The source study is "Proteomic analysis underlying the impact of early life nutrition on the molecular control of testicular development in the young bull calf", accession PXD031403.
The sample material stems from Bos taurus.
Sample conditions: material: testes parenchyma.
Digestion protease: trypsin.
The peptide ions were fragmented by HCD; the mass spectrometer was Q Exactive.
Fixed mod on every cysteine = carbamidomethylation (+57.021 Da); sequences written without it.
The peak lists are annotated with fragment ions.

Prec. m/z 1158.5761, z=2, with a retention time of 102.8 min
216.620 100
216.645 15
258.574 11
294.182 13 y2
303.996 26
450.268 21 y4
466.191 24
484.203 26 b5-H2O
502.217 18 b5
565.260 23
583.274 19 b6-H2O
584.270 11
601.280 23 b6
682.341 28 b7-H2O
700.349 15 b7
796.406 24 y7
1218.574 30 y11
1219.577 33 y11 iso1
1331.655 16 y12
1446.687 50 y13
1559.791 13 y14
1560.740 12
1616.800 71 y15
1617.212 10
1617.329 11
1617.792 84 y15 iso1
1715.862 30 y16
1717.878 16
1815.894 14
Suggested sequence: EDVGTVVGIDLGTTYSCVGVFK
Chance of being right: 90%
Monoisotopic mass: 2315.1355 Da
Cleavages seen: 10 of 21
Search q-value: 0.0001
Protein's organism: Bos taurus
Measured neutral mass: 2315.138 Da